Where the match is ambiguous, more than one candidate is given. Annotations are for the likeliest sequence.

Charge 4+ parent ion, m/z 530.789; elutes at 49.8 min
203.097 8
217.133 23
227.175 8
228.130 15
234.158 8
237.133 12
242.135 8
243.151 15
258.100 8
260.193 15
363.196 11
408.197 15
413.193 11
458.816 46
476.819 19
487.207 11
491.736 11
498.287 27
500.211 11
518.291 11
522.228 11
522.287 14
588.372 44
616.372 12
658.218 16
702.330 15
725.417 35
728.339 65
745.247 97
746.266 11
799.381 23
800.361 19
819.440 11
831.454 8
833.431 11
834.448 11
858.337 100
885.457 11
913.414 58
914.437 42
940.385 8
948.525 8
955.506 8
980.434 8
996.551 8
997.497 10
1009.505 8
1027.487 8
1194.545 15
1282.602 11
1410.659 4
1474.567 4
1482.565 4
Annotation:
| m/z | ion |
|---|---|
| 217.133 | a2 |
| 260.193 | y2 |
| 408.197 | int. GNVH |
| 498.287 | b4 |
| 588.372 | y6 |
| 725.417 | y7 |
| 728.339 | b6 |
| 799.381 | b7 |
| 913.414 | b8 |
Proposed peptide: IMRPDDANIVGNVHGGTILK - strong, 90%
Mods: none
Chemical formula: C91H154N28O28S
Matched intensity: 30%
Bonds covered: 7 of 19
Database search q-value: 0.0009
Order not shown by the fragments: I1-P4, I9-V13, G15-I18, L19-K20

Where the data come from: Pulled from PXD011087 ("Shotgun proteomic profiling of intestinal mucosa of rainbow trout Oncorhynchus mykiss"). Source species: Oncorhynchus mykiss. Conditions of this sample: material: posterior intestinal mucosa; treatment: mock exposure (sterile tryptic soya broth); time: 3 days post exposure; extract: FASP tryptic digest. Proteolysis was carried out with trypsin. MS used: TripleTOF 5600.